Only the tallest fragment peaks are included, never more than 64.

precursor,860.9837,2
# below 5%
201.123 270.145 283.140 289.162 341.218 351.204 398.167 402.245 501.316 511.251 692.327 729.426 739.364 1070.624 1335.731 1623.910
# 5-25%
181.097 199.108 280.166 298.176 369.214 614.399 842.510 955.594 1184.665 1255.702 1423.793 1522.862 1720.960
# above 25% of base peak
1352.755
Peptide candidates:
  PTVAPANDLLDIVLNR: 99%
Modifications: none
Molecular formula: C76H129N21O24
Calculated monoisotopic mass: 1719.9519 Da
Error: +0.5 ppm
Matched intensity: 98%
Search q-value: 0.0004
Protein match: Nucleolar GTP-binding protein 1 (NOG1, Q02892)
Location: 9-24
Termini: one end was not made by the enzyme
Residues whose order the peaks leave open: N15-R16
Peak assignments: b2-H2O = 181.10 | b2 = 199.11 | int TV = 201.12 | b3-H2O = 280.17 | int PAN = 283.14 | y2 = 289.16 | b3 = 298.18 | a4 = 341.22 | b4-H2O = 351.20 | b4 = 369.21 | int PAND = 398.17 | y3 = 402.25 | y4 = 501.32 | int PANDL = 511.25 | y5 = 614.40 | y6 = 729.43 | y7 = 842.51 | y8 = 955.59 | y9 = 1070.62 | y10 = 1184.67 | y11 = 1255.70 | y12-NH3 = 1335.73 | y12 = 1352.76 | y13 = 1423.79 | y14 = 1522.86 | y15 = 1623.91 | precursor = 1720.96

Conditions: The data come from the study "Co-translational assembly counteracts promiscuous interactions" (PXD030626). Origin (species): Saccharomyces cerevisiae. Sample conditions: material: affinity pull-down eluate. Digestion enzyme: trypsin. Acquisition was done on Orbitrap Fusion Lumos. Peaks come from MaxQuant's processed lists, in which most multiply charged fragments are given as 1+.